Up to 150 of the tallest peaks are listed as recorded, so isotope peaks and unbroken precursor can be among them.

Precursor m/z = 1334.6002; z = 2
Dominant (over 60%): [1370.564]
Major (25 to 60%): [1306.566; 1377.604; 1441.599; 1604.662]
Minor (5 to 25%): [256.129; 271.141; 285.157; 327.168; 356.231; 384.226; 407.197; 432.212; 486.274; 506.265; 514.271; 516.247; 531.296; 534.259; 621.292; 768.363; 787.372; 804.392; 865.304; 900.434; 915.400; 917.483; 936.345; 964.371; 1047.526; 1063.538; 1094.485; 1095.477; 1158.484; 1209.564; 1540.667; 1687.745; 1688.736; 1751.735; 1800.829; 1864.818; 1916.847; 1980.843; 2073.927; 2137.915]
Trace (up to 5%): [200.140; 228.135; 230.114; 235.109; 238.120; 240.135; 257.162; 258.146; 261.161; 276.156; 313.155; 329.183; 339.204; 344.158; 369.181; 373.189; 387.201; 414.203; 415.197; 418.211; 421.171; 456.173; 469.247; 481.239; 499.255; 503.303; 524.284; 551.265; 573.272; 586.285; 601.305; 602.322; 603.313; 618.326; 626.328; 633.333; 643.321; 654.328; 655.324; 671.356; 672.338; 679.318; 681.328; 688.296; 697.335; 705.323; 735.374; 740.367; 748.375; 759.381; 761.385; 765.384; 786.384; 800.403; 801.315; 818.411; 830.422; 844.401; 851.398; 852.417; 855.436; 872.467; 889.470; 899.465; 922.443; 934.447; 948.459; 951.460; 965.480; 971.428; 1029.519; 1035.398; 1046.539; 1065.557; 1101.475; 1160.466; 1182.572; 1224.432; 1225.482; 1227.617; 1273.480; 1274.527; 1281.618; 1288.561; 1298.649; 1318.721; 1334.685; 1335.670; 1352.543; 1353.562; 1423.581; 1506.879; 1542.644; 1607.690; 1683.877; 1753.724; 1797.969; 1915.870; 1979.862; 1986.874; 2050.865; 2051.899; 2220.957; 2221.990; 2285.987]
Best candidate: VGNIFSADLFYAPDGGEM[+15.9949]FDVMEK [secure]
Calculated monoisotopic mass: 2667.1873 Da | Mass error: -0.5 ppm | Taxon: Enterobacter cloacae | Neutral mass: 2667.186 Da
Fragment matches: 200.140: int NI-CO | 228.135: int NI | 235.109: int FS | 258.146: y2-H2O+ | 261.161: int IF | 271.141: b3+ | 276.156: y2+ | 285.157: int GNI | 356.231: a4+ | 384.226: b4+ | 407.197: y3+ | 421.171: int FSAD | 456.173: int PDGGE | 503.303: a5+ | 506.265: y4+ | 514.271: b5-NH3+ | 531.296: b5+ | 601.305: b6-NH3+ | 618.326: b6+ | 621.292: y5+ | 671.356: b7-H2O+ | 672.338: b7-NH3+ | 768.363: y6+ | 786.384: b8-H2O+ | 787.372: b8-NH3+ | 804.392: b8+ | 851.398: y7-CH4SO+ | 899.465: b9-H2O+ | 915.400: y7+ | 917.483: b9+ | 1046.539: b10-H2O+ | 1047.526: b10-NH3+ | 1094.485: y10-CH4SO+ | 1158.484: y10+ | 1227.617: b11+ | 1281.618: b12-NH3+ | 1298.649: b12+ | 1306.566: y12-CH4SO+ | 1352.543: y12-H2O+ | 1370.564: y12+ | 1377.604: y13-CH4SO+ | 1423.581: y13-H2O+ | 1441.599: y13+ | 1540.667: y14-CH4SO+ | 1604.662: y14+ | 1687.745: y15-CH4SO+ | 1688.736: y15-CH4SO+ M+1 | 1751.735: y15+ | 1800.829: y16-CH4SO+ | 1864.818: y16+ | 1979.862: y17+ | 1986.874: y18-CH4SO+ | 2050.865: y18+ | 2073.927: y19-CH4SO+ | 2137.915: y19+

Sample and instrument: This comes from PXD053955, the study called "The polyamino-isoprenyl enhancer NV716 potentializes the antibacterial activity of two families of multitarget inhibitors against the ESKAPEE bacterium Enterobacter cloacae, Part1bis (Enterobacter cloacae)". Sample species: Enterobacter cloacae. Sample conditions: strain: ATCC 23355; material: cell lysate; extract: streptavidin enrichment of click-labelled proteins. enzyme=trypsin. The mass spectrometer used for acquisition was Q Exactive Plus. Fragments with a clear isotope pattern were recalculated as singly charged ions.